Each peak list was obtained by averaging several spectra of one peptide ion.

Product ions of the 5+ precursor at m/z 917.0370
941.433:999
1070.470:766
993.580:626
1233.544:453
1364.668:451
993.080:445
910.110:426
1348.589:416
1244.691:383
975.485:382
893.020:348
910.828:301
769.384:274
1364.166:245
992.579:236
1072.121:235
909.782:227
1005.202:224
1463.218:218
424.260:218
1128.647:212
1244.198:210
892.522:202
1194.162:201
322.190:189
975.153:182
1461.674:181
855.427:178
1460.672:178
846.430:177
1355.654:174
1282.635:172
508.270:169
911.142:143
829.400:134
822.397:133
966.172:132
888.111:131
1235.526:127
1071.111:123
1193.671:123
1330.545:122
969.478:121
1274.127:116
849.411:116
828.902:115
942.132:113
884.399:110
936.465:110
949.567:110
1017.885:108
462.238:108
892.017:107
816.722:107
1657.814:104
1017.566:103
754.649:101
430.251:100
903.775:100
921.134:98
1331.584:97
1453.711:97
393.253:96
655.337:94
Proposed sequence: EGKFSLGAGVGVVEHPYKDYDTDVYPVPVIN[Deamidated]YEGDN[Deamidated]FWFR (0.60); or another sequence or form (0.40)
Assignments: y2 322.190, b4 462.238, y3 508.270, y4 655.337, b23^3 822.397, b24^3 855.427, b25^3 909.782, b25^3 isotope 910.110, b26^3 942.132, b27^3 975.153, b27^3 isotope 975.485, b24-17^2 1274.127, b24^2 1282.635, b25-17^2 1355.654, b25^2 1364.166, b25^2 isotope 1364.668, b27-17^2 1453.711

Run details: Taxonomy: Escherichia coli. Ion dissociation was performed by HCD.